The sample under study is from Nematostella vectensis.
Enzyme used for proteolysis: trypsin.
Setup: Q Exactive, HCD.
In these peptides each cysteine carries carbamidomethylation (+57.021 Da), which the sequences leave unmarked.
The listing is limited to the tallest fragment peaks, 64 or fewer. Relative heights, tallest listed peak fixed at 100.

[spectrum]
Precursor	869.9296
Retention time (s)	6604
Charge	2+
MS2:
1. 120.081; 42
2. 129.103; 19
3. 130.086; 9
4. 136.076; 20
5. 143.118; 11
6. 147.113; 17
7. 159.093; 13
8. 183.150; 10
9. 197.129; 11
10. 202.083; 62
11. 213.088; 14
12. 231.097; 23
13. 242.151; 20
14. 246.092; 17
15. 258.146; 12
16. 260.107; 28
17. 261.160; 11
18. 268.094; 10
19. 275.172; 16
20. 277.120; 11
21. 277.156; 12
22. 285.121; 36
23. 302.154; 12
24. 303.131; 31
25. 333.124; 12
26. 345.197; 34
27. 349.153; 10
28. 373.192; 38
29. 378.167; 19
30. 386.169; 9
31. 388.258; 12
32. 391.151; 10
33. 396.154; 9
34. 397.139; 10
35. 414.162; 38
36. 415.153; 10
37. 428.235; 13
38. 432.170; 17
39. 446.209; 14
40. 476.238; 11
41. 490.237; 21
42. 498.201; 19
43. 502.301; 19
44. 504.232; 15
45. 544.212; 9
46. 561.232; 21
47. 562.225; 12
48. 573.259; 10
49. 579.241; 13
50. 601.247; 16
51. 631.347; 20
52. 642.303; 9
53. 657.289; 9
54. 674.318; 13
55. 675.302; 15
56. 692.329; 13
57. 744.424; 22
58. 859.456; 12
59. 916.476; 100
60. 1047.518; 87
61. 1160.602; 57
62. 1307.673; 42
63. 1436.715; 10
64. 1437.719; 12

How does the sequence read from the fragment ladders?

Taking the precursor at m/z 869.9296 with its charge of 2+, we get a neutral mass of 1737.845 Da.

y series | from C-terminus | start H2O + H+ (19.018):
y1 147.113: +128.095 = K
y2 275.172: +128.059 = Q
y3 388.258: +113.086 = L/I
y4 502.301: +114.043 = N
y5 631.347: +129.046 = E
y6 744.424: +113.077 = L/I
y7 859.456: +115.032 = D
y8 916.476: +57.020 = G
y9 1047.518: +131.042 = M
y10 1160.602: +113.084 = L/I
y11 1307.673: +147.071 = F
y12 1436.715: +129.042 = E
From: last y ion; to: whole peptide (MH+); difference: 302.14 = unidentified residues

The b ions, taken from the N-terminus, build up from a proton (1.007):
b2 202.083: +201.076 = a mass that would fit N + S
b3 303.131: +101.048 = T
b4 432.170: +129.039 = E
b5 579.241: +147.071 = F
b6 692.329: +113.088 = L/I

Together the steps give [201.076 Da]TEFLMGDLENLQK, with each open stretch written as its mass. Each L may be isoleucine.

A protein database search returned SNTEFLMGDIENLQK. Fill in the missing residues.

201.076 Da is SN, whose residues add up to 201.075.
Total: 1737.824 Da calculated, 1737.845 Da from the precursor.

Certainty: very high, 99%
Ion assignments: 120.081 = imm(F), 129.103 = y1-H2O, 130.086 = y1-NH3, 147.113 = y1, 202.083 = b2, 213.088 = internal TE-H2O, 231.097 = internal TE, 242.151 = internal LQ, 258.146 = y2-NH3, 261.160 = internal FL, 275.172 = y2, 277.120 = internal EF, 285.121 = b3-H2O, 302.154 = internal LMG, 303.131 = b3, 378.167 = internal TEF, 388.258 = y3, 414.162 = b4-H2O, 432.170 = b4, 502.301 = y4, 561.232 = b5-H2O, 579.241 = b5, 631.347 = y5, 674.318 = b6-H2O, 675.302 = b6-NH3, 692.329 = b6, 744.424 = y6, 859.456 = y7, 916.476 = y8, 1047.518 = y9, 1160.602 = y10, 1307.673 = y11, 1436.715 = y12, 1437.719 = y12 13C